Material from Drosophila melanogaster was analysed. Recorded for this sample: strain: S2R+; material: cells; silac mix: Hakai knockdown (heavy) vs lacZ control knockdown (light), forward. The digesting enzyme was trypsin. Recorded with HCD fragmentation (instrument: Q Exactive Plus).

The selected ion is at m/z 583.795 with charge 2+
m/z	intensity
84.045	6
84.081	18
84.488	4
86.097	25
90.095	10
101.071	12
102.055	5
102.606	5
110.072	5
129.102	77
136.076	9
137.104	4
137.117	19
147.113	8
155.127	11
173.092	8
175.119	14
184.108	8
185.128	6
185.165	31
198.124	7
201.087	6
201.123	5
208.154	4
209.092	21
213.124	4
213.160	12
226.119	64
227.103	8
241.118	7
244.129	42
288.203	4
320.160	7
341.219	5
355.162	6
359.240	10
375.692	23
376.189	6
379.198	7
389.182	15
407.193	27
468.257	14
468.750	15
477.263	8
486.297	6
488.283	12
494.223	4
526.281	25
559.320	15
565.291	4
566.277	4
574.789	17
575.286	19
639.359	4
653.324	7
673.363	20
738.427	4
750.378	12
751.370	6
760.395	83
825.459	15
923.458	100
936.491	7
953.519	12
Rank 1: DKYSNAEALR
ID confidence: near certain
Share of listed intensity explained: 58% | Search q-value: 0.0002 | Neutral mass: 1165.575 Da | Order taken from the database: none
Fragment assignments:
mz,ion
175.119,y1 +R
288.203,y2 +L
359.240,y3 +A
488.283,y4 +E
559.320,y5 +A
673.363,y6 +N
760.395,y7 +S
923.458,y8 +Y
526.281,y9²⁺ +K
244.129,b2 +DK
407.193,b3 +Y
494.223,b4 +S
226.119,b2-H2O
227.103,b2-NH3
389.182,b3-H2O
379.198,a3
574.789,precursor-H2O²⁺
575.286,precursor-NH3²⁺
173.092,internal-AE-CO
185.128,internal-AL
201.087,internal-AE
84.045,imm. E-H2O
84.081,imm. K-NH3
86.097,imm. L/I
102.055,imm. E
136.076,imm. Y
Probably co-isolated: LVQSVQNHIK, 2+, precursor 583.34. Ions: y1 147.113, b2 213.160, b3 341.219, y5 639.359, y6 738.427, y7 825.459, y8 953.519